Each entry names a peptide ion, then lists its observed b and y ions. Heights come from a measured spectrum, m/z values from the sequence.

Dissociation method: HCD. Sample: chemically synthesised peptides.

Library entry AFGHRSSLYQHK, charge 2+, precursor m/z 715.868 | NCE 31
147.113 | 11 = y(1)
284.172 | 52 = y(2)
428.725 | 5 = b(8) 2+
510.257 | 8 = b(9) 2+
569.294 | 7 = b(5)
574.286 | 29 = b(10) 2+
575.294 | 11 = y(4)
578.305 | 4 = y(9) 2+
606.815 | 8 = y(10) 2+
642.815 | 37 = b(11) 2+
680.349 | 5 = y(11) 2+
856.442 | 12 = b(8)
862.442 | 3 = y(7)
1018.543 | 3 = y(8)
1019.506 | 29 = b(9)
1147.564 | 100 = b(10)
1212.623 | 3 = y(10)
1284.623 | 8 = b(11)

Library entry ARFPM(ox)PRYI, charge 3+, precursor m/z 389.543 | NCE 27
132.102 | 5 = y(1)
188.111 | 2 = b(3) 2+
228.146 | 10 = b(2)
236.637 | 4 = b(4) 2+
274.663 | 4 = y(4) 2+
310.155 | 2 = b(5) 2+
375.214 | 89 = b(3)
396.707 | 3 = y(6) 2+
436.732 | 8 = b(7) 2+
451.266 | 3 = y(3)
518.263 | 3 = b(8) 2+
548.319 | 100 = y(4)
695.354 | 2 = y(5)

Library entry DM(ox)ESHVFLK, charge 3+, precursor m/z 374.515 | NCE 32
147.113 | 100 = y(1)
204.136 | 4 = y(3) 2+
253.670 | 6 = y(4) 2+
260.197 | 44 = y(2)
263.070 | 6 = b(2)
308.605 | 2 = b(5) 2+
322.200 | 13 = y(5) 2+
365.716 | 25 = y(6) 2+
392.112 | 2 = b(3)
407.265 | 55 = y(3)
430.237 | 3 = y(7) 2+
506.334 | 24 = y(4)
643.393 | 5 = y(5)
715.272 | 3 = b(6)
730.425 | 4 = y(6)

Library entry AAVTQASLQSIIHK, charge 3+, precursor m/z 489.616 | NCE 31
143.081 | 64 = b(2)
147.113 | 30 = y(1)
242.150 | 24 = b(3)
284.172 | 40 = y(2)
343.198 | 8 = b(4)
363.219 | 3 = y(6) 2+
397.256 | 23 = y(3)
419.761 | 7 = y(7) 2+
463.277 | 10 = y(8) 2+
471.256 | 8 = b(5)
498.795 | 20 = y(9) 2+
510.340 | 12 = y(4)
542.293 | 5 = b(6)
562.825 | 33 = y(10) 2+
597.372 | 51 = y(5)
613.349 | 100 = y(11) 2+
629.325 | 8 = b(7)
662.883 | 39 = y(12) 2+
698.401 | 7 = y(13) 2+
725.430 | 37 = y(6)
838.515 | 20 = y(7)
925.547 | 50 = y(8)
996.584 | 68 = y(9)
1124.642 | 5 = y(10)

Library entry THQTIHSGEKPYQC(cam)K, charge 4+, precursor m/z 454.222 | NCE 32
147.113 | 20 = y(1)
239.114 | 100 = b(2)
307.143 | 53 = y(2)
348.163 | 86 = y(5) 2+
359.685 | 18 = b(6) 2+
367.172 | 34 = b(3)
411.861 | 29 = y(10) 3+
435.202 | 25 = y(3)
449.556 | 10 = y(11) 3+
468.220 | 37 = b(4)
496.233 | 14 = b(9) 2+
503.248 | 10 = b(13) 3+
505.242 | 23 = y(8) 2+
548.758 | 69 = y(9) 2+
571.611 | 15 = y(14) 3+
581.304 | 12 = b(5)
598.265 | 45 = y(4)
617.288 | 32 = y(10) 2+
695.318 | 93 = y(5)

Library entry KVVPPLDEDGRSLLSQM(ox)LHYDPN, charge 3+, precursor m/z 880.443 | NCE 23
133.061 | 2 = y(1)
228.171 | 10 = b(2)
230.114 | 46 = y(2)
327.239 | 55 = b(3)
345.140 | 10 = y(3)
424.292 | 2 = b(4)
508.204 | 2 = y(4)
603.828 | 1 = b(11) 2+
645.263 | 7 = y(5)
749.456 | 3 = b(7)
758.347 | 2 = y(6)
760.428 | 3 = b(14) 2+
823.901 | 12 = y(14) 2+
881.415 | 100 = y(15) 2+
941.491 | 2 = b(17) 2+
945.936 | 5 = y(16) 2+
993.525 | 6 = b(9)
998.033 | 3 = b(18) 2+
1059.992 | 2 = y(18) 2+
1066.562 | 6 = b(19) 2+
1108.518 | 15 = y(19) 2+
1148.094 | 8 = b(20) 2+
1157.044 | 82 = y(20) 2+
1205.607 | 25 = b(21) 2+
1206.579 | 38 = y(21) 2+
1256.113 | 9 = y(22) 2+

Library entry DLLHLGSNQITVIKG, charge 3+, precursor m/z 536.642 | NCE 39
204.134 | 100 = y(2)
229.118 | 27 = b(2)
317.218 | 66 = y(3)
325.187 | 3 = b(6) 2+
342.202 | 2 = b(3)
416.287 | 13 = y(4)
425.725 | 11 = b(8) 2+
479.261 | 44 = b(4)
489.754 | 5 = b(9) 2+
517.334 | 60 = y(5)
592.345 | 23 = b(5)
630.419 | 13 = y(6)
649.367 | 16 = b(6)
736.399 | 13 = b(7)
850.442 | 15 = b(8)
978.500 | 20 = b(9)

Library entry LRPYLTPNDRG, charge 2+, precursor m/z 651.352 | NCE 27
232.140 | 43 = y(2)
270.192 | 52 = b(2)
516.759 | 21 = y(9) 2+
558.263 | 9 = y(5)
613.836 | 18 = b(10) 2+
659.311 | 7 = y(6)
744.440 | 12 = b(6)
772.395 | 9 = y(7)
955.536 | 4 = b(8)
1032.511 | 100 = y(9)
1070.563 | 26 = b(9)

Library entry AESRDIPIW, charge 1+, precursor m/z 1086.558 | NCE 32
201.087 | 4 = b(2)
318.181 | 4 = y(2)
415.234 | 35 = y(3)
444.220 | 12 = b(4)
559.247 | 50 = b(5)
672.331 | 26 = b(6)
882.468 | 14 = b(8)
886.478 | 100 = y(7)

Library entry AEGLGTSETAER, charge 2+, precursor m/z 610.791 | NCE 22
175.119 | 5 = y(1)
201.087 | 35 = b(2)
258.108 | 42 = b(3)
304.162 | 4 = y(2)
371.193 | 41 = b(4)
375.199 | 6 = y(3)
397.188 | 1 = y(7) 2+
425.699 | 3 = y(8) 2+
428.214 | 9 = b(5)
476.246 | 10 = y(4)
482.241 | 7 = y(9) 2+
510.751 | 62 = y(10) 2+
529.262 | 8 = b(6)
575.273 | 10 = y(11) 2+
605.289 | 13 = y(5)
616.294 | 3 = b(7)
692.321 | 32 = y(6)
745.336 | 3 = b(8)
793.369 | 23 = y(7)
846.384 | 2 = b(9)
850.390 | 100 = y(8)
917.421 | 1 = b(10)
963.474 | 7 = y(9)
1020.496 | 28 = y(10)
1046.464 | 1 = b(11)
1149.538 | 1 = y(11)

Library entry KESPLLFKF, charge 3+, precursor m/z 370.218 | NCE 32
166.086 | 48 = y(1)
258.145 | 19 = b(2)
294.181 | 86 = y(2)
345.177 | 100 = b(3)
441.250 | 36 = y(3)
442.230 | 50 = b(4)
554.334 | 31 = y(4)
555.314 | 32 = b(5)

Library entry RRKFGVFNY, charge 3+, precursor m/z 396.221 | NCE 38
182.081 | 100 = y(1)
221.156 | 11 = b(3) 2+
294.690 | 6 = b(4) 2+
313.210 | 18 = b(2)
323.201 | 68 = b(5) 2+
372.735 | 65 = b(6) 2+
446.269 | 64 = b(7) 2+
503.291 | 68 = b(8) 2+
645.394 | 31 = b(5)
744.463 | 16 = b(6)

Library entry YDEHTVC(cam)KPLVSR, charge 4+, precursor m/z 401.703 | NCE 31
175.119 | 12 = y(1)
262.151 | 14 = y(2)
273.103 | 1 = b(4) 2+
279.098 | 2 = b(2)
286.182 | 34 = y(5) 2+
350.229 | 3 = y(6) 2+
361.219 | 37 = y(3)
399.557 | 8 = y(10) 3+
430.245 | 9 = y(7) 2+
442.571 | 2 = y(11) 3+
474.303 | 28 = y(4)
479.779 | 4 = y(8) 2+
480.914 | 12 = y(12) 3+
530.303 | 7 = y(9) 2+
571.356 | 100 = y(5)
598.832 | 2 = y(10) 2+
646.247 | 1 = b(5)
699.451 | 5 = y(6)
859.482 | 5 = y(7)
958.550 | 2 = y(8)
1059.598 | 1 = y(9)